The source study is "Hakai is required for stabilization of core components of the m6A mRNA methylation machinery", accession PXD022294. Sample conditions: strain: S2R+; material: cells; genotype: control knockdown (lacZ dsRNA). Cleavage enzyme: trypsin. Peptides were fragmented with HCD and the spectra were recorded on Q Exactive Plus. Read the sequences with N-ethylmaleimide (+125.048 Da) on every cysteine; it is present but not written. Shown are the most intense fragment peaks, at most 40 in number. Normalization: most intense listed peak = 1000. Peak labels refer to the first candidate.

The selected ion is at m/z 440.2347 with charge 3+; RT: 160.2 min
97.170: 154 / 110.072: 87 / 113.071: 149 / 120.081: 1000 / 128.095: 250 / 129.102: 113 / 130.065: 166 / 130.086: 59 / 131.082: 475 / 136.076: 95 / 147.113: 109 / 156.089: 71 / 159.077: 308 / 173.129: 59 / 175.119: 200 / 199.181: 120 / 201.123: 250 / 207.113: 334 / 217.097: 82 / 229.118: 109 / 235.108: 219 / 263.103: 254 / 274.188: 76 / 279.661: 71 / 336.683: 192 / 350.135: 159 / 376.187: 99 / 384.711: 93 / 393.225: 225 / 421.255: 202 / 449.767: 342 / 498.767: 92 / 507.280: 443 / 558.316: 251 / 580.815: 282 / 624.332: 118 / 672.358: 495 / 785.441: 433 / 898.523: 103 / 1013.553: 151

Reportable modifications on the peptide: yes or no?
None.

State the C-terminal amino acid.
It is arginine (R).

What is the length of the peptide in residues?
Residue count: 11.

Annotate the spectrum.
y1 +R (175.119), y2 +V (274.188), y3 +F (421.255), y4 +H (558.316), y4(2+) (279.661), y5 +N (672.358), y5(2+) (336.683), y6 +I (785.441), y6(2+) (393.225), y7 +I (898.523), y7(2+) (449.767), y8 +D (1013.553), y8(2+) (507.280), y9(2+) +F (580.815), y10(2+) +S (624.332), b2 +AS (159.077), y6-NH3(2+) (384.711), y8-NH3(2+) (498.767), a2 (131.082), internal DI-CO (201.123), internal SF-CO (207.113), internal SF-H2O (217.097), internal DI (229.118), internal SF (235.108), internal FD (263.103), internal SFD (350.135), internal FDI (376.187), immonium H (110.072), immonium F (120.081)

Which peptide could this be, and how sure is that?
ASFDIINHFVR
Reliability: 99%
Next best: none

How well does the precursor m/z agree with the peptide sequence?
The m/z calculates to 440.2349, so the error is -0.5 ppm.

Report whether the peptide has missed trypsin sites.
No missed cleavages.